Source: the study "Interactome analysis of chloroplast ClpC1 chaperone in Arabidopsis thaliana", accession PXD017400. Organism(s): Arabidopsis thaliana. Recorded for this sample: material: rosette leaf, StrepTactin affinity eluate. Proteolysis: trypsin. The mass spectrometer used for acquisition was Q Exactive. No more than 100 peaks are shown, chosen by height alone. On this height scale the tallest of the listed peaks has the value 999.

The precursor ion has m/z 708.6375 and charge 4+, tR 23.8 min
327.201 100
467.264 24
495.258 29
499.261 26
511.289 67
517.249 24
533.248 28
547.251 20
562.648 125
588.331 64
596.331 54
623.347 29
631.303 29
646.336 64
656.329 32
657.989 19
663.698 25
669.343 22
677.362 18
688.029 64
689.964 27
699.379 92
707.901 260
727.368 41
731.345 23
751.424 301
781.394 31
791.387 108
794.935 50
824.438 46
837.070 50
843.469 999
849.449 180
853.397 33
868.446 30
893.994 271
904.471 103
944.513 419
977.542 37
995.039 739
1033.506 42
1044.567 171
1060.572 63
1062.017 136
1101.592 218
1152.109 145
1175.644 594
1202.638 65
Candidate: VLNTTTNVTTTPSPTKPTKPETFISR (confidence 0.99)
Molecular formula: C124H207N33O42
Precursor mass error: +4.7 ppm
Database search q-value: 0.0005
Precursor neutral mass: 2830.521 Da
Peak assignments:
b8	843.469
y18(2+)	995.039
y10	1175.644
b9	944.513
y13(2+)	751.424
y16(2+)	893.994
y20(2+)	1101.592
y7	849.449
y19(2+)	1044.567
y21(2+)	1152.109
y15(3+)	562.648
b3	327.201
b5-H2O	511.289
y22(2+)	1202.638
y10(2+)	588.331
y9-H2O	1060.572
y16(3+)	596.331
y14(2+)	794.935
b7-NH3	727.368
y8	977.542
y5	623.347
y18(3+)	663.698